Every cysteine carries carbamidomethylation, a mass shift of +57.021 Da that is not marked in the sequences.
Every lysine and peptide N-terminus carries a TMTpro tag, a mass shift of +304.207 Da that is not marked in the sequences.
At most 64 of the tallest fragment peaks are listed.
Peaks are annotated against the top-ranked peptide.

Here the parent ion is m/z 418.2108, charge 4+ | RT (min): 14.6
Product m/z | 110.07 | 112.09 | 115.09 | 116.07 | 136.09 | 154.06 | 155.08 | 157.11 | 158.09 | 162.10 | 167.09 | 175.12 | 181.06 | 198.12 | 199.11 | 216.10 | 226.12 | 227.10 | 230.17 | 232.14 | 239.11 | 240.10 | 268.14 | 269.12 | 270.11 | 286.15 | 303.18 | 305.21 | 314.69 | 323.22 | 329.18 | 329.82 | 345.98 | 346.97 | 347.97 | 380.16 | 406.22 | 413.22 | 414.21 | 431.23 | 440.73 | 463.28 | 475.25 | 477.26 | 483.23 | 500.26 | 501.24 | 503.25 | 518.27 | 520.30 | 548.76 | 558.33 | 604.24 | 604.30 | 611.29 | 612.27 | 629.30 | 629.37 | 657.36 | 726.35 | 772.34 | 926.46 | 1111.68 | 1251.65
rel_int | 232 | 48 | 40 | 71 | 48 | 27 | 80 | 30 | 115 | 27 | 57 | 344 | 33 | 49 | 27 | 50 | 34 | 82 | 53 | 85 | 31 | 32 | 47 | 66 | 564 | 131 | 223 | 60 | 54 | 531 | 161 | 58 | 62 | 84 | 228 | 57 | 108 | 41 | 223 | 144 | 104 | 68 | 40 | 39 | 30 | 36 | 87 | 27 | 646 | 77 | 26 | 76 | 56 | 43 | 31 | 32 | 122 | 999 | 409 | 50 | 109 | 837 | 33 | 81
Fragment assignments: 175.12 is y1+ +R, 303.18 is y2+ +Q, 431.23 is y3+ +Q, 518.27 is y4+ +S, 463.28 is b2+ +AS, 520.30 is b3+ +G, 657.36 is b4+ +H, 329.18 is b4++, 406.22 is b6++ +PG, 926.46 is b7+ +D, 157.11 is y1-H2O+, 158.09 is y1-NH3+, 286.15 is y2-NH3+, 413.22 is y3-H2O+, 414.21 is y3-NH3+, 500.26 is y4-H2O+, 501.24 is y4-NH3+, 629.30 is y5-H2O+, 726.35 is y6-H2O+, 629.37 is a4+, 155.08 is internal-PG, 199.11 is internal-PE-CO, 216.10 is internal-SQ, 227.10 is internal-PE, 270.11 is internal-PGD, 110.07 is H immonium, 112.09 is R-NH3 immonium, 305.21 is whole tag
Call: ASGHPGDPESQQR
Reliability: 0.99
PTMs: only the fixed ones
Molecular formula: C62[13C]7H109N21[15N]2O25
Monoisotopic mass: 1668.8141 Da
Error: +0.0 ppm
Bond coverage: 9 of 12
From protein: Talin-1 (Tln1, P26039)
Protein's organism: Mus musculus
Measured neutral mass: 1668.814 Da
Residues the ladder does not order: A1-S2, P5-G6, P8-E9

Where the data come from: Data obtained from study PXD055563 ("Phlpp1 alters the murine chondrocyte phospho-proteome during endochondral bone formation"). Organism of origin: Mus musculus. Experimental condition: material: chondrocytes; extract: total protein (unenriched); fraction: 12. The enzyme used for digestion was trypsin. Spectra were acquired on Orbitrap Fusion Lumos.